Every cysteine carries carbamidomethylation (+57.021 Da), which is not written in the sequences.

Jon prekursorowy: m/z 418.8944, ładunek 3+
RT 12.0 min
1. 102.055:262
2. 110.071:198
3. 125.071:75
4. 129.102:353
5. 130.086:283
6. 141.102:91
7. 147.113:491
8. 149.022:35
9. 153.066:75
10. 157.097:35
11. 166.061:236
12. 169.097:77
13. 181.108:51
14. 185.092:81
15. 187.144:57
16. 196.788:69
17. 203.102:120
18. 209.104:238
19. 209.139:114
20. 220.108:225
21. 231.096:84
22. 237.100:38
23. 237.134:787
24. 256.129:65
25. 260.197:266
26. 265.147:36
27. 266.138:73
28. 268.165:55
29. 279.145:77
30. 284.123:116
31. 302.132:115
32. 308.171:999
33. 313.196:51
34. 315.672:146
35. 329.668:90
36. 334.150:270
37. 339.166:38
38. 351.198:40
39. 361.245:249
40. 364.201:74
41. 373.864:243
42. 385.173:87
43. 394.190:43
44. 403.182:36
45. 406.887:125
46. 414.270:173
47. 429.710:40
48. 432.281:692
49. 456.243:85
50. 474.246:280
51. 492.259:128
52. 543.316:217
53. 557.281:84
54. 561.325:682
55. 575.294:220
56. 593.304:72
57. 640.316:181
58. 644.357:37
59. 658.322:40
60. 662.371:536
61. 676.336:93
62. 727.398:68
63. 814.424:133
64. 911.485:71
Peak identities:
m/z 308.171: b3
m/z 237.134: b2
m/z 432.281: y4
m/z 561.325: y5
m/z 662.371: y6
m/z 147.113: y1
m/z 129.102: y1-18
m/z 130.086: y1-17
m/z 474.246: b5-18
m/z 260.197: y2
m/z 102.055: immonium E
m/z 361.245: y3
m/z 209.104: int HA
m/z 575.294: b6-18
m/z 543.316: y5-18
m/z 110.071: immonium H
m/z 414.270: y4-18
m/z 492.259: b5
m/z 203.102: int TT
m/z 284.123: int TEA-18
m/z 302.132: int TEA
m/z 209.139: a2
m/z 676.336: b7-18
m/z 141.102: int AP-28
m/z 231.096: int TE
m/z 185.092: int PS
m/z 169.097: int AP
m/z 593.304: b6
m/z 256.129: int APS
m/z 181.108: int HA-28
m/z 644.357: y6-18
m/z 403.182: int TTEA
m/z 157.097: int PS-28
Assignment: VHAPSTTEATLK, probability 0.99
Molecular formula: C54H91N15O19; Theoretical neutral mass: 1253.6616 Da; Bond coverage: 9 of 11; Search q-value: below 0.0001

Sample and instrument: Source organism: Sordaria macrospora. Experimental condition: strain: R19027 (wild type); genotype: wild type; genome: PRJNA391581; material: mycelium; time: 7 days; medium: BMM liquid medium; method: trypsin digestion, pH 8. Proteins were subjected to digestion with trypsin.